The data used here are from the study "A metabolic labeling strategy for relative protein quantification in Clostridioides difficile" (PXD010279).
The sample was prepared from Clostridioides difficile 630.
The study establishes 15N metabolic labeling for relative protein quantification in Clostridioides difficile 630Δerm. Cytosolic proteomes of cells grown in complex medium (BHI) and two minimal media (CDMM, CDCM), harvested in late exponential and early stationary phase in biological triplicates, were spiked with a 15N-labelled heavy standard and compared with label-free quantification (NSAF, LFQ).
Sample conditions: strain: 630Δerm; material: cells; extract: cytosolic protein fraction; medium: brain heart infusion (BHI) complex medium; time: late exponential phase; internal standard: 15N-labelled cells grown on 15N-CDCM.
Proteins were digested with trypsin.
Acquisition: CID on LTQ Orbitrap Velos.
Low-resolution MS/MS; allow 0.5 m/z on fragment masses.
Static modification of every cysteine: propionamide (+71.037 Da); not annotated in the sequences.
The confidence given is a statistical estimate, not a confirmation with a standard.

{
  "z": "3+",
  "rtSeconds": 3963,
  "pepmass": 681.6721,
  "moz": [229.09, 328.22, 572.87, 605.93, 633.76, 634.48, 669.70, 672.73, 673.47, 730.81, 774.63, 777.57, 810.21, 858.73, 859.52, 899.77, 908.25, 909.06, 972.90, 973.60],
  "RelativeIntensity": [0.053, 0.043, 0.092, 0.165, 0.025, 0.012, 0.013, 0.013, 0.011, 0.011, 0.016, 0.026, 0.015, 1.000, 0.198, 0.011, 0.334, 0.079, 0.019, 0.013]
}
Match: VEVPASWENAVDADKGEVK - highly likely, 90%
Elemental formula: C89H139N23O32
Precursor error: -0.6 ppm
Share of listed intensity explained: 79%
Bonds covered: 2 of 18
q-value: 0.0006
Observed mass: 2041.994 Da
Peak assignments: y16^2 (858.73) | y16^3 (572.87) | y17^2 (908.25) | y17^3 (605.93) | b2 (229.09) | b3 (328.22)